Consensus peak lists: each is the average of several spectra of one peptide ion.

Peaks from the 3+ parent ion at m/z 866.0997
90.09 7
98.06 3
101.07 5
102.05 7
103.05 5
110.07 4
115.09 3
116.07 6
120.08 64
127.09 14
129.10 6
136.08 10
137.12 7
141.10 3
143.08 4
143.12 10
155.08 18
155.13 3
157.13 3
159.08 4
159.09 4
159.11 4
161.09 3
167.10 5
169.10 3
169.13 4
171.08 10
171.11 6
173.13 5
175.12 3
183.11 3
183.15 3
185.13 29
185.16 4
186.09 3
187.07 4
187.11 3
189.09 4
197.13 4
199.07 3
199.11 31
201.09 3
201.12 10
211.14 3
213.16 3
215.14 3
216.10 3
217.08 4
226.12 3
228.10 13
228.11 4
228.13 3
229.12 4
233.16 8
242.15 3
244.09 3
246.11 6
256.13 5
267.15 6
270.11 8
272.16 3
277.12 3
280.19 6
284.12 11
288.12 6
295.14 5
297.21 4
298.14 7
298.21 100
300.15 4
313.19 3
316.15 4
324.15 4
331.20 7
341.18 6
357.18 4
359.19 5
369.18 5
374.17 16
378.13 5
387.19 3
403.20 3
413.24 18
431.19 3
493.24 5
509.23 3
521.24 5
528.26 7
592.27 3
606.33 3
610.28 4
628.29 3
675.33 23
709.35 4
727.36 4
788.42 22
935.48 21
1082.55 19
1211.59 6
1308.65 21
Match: STGIADTVLFGPEPEFFLFDDIR[Label:13C(6)15N(4)]
Posterior probability: 0.99
PTMs: a heavy SILAC label on R23; Elemental formula: C115[13C]6H176N22[15N]4O37; Calculated monoisotopic mass: 2595.2772 Da; Protein: Glutamine synthetase (glnA, P0A9C5)
Fragment ions:
ion	m/z
imm. E	102.05
imm. F	120.08
internal GP-28	127.09
internal GI-28	143.12
internal GP	155.08
internal TG	159.08
a2	161.09
b2-18	171.08
internal GI	171.11
internal TV-28	173.13
internal TV-18	183.11
y1	185.13
internal VL-28	185.16
internal AD	187.07
b2	189.09
internal DT-18	199.07
internal TV	201.12
internal VL	213.16
internal DT	217.08
b3-18	228.10
internal DI	229.12
internal GIA	242.15
b3	246.11
internal FF-28	267.15
internal ADT-18	270.11
internal TGI	272.16
internal EF	277.12
internal GPE	284.12
internal ADT	288.12
internal FF	295.14
internal DTV-18	298.14
y2	298.21
internal IAD	300.15
internal DTV	316.15
internal PEP	324.15
a4	331.20
b4-18	341.18
internal GIAD	357.18
b4	359.19
internal PEF	374.17
internal FDD	378.13
internal ADTV	387.19
y3	413.24
internal FGPE	431.19
internal PEFF	521.24
y4	528.26
b7-18	628.29
y5	675.33
b8-18	727.36
y6	788.42
y7	935.48
y8	1082.55
y9	1211.59
y10	1308.65

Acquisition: Sample species: Escherichia coli. Fragmentation mode: HCD.